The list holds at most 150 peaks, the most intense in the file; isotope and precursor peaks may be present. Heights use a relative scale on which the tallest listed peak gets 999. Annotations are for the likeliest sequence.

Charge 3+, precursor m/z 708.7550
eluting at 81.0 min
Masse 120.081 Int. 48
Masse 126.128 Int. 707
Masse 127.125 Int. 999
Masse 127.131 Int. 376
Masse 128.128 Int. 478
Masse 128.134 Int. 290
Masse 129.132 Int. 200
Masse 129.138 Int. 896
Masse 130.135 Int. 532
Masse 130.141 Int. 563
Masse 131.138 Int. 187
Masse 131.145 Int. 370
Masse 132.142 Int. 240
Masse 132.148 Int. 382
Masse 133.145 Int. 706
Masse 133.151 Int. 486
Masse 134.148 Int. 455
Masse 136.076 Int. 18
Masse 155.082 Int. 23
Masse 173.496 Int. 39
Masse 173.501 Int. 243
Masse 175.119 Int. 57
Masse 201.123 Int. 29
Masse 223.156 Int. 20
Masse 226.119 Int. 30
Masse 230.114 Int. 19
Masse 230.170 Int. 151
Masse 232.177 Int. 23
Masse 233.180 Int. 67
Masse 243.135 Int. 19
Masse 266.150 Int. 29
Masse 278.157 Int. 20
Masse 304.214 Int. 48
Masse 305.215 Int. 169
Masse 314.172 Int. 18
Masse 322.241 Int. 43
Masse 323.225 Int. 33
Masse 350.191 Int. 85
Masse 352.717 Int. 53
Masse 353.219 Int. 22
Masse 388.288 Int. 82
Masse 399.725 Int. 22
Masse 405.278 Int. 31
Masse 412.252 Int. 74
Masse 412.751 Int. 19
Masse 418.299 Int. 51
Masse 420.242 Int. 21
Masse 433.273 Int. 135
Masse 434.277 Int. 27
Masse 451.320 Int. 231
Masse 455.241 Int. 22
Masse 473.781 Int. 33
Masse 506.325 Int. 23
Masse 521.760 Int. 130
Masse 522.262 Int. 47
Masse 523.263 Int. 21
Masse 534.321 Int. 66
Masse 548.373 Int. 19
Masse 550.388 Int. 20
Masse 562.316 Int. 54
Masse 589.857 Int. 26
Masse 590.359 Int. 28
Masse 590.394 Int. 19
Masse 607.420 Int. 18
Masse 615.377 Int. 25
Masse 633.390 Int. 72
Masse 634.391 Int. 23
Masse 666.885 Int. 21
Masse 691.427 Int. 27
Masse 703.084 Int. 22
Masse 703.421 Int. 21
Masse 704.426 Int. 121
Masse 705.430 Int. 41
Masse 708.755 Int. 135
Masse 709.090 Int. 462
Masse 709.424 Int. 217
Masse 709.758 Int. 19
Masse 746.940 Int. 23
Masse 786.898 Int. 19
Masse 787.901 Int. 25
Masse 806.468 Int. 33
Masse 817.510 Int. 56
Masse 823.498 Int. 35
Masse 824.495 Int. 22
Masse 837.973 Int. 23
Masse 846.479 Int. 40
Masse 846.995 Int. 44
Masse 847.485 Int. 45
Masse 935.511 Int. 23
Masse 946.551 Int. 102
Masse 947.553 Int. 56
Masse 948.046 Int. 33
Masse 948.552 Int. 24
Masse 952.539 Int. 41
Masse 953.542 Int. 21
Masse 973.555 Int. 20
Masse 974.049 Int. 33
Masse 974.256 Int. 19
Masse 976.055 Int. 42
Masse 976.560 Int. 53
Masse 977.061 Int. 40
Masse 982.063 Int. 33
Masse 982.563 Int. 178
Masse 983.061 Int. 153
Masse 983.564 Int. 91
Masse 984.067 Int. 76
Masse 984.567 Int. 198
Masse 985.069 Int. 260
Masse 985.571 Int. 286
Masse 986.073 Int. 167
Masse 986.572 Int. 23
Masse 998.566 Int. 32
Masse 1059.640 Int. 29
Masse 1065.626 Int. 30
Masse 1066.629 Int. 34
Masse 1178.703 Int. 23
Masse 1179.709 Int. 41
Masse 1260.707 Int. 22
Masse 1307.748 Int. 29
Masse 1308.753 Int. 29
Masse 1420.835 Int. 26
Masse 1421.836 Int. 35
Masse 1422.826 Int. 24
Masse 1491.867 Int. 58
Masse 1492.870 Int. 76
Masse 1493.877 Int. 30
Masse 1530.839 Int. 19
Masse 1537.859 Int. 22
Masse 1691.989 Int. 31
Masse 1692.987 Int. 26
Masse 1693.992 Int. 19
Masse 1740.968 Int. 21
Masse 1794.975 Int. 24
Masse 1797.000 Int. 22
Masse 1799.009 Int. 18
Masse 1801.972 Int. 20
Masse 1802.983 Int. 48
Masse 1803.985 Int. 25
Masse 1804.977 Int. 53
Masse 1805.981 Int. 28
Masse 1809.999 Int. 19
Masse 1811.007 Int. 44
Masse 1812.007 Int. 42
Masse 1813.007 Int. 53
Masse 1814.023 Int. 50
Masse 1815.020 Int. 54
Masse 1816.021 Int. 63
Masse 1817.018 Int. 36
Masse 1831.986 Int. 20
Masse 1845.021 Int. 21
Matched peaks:
- 451.32: y1 +K(tmtpro)
- 607.42: y2 +R
- 304.21: y2^2
- 823.50: y4 +SE
- 412.25: y4^2
- 952.54: y5 +E
- 1065.63: y6 +L
- 1178.70: y7 +L
- 589.86: y7^2
- 1307.75: y8 +E
- 1420.84: y9 +L
- 1491.87: y10 +A
- 1691.99: y12 +TV
- 433.27: b1 +(tmtpro)-Q
- 534.32: b2 +T
- 633.39: b3 +V
- 704.43: b4 +A
- 817.51: b5 +L
- 946.55: b6 +E
- 1059.64: b7 +L
- 590.39: y2-NH3
- 806.47: y4-NH3
- 935.51: y5-NH3
- 615.38: b3-H2O
- 405.28: a1
- 506.33: a2
- 703.08: prec-NH3^3
- 708.76: prec^3
- 314.17: internal ALE
- 305.22: whole tag
- 126.13: tag reporter
- 127.13: tag reporter
- 127.13: tag reporter
- 128.13: tag reporter
- 128.13: tag reporter
- 129.13: tag reporter
- 129.14: tag reporter
- 130.14: tag reporter
- 130.14: tag reporter
- 131.14: tag reporter
- 131.15: tag reporter
- 132.14: tag reporter
- 132.15: tag reporter
- 133.15: tag reporter
- 133.15: tag reporter
- 134.15: tag reporter
- 412.75: y4^2 iso1
- 434.28: b1 iso1
- 590.36: y7^2 iso1
- 634.39: b3 iso1
- 703.42: prec-NH3^3 iso1
- 705.43: b4 iso1
- 824.50: y4 iso1
- 947.55: b6 iso1
- 948.55: b6 iso2
- 953.54: y5 iso1
- 1066.63: y6 iso1
- 1308.75: y8 iso1
- 1421.84: y9 iso1
- 1492.87: y10 iso1
- 1493.88: y10 iso2
- 1692.99: y12 iso1
- 1693.99: y12 iso2
Plausible peptides:
1. (tmtpro)-QTVALELLESERK(tmtpro): 0.99
Elemental formula: C81[13C]14H164N20[15N]4O29
Calculated mass: 2123.2447 Da
Precursor error: -0.7 ppm
Bonds covered: 11 of 12

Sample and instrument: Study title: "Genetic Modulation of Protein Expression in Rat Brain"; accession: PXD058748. The biological source of the sample is Rattus norvegicus. The sample: material: whole brain. Protease: trypsin. Instrument used: Orbitrap Fusion. Fragmentation used: HCD.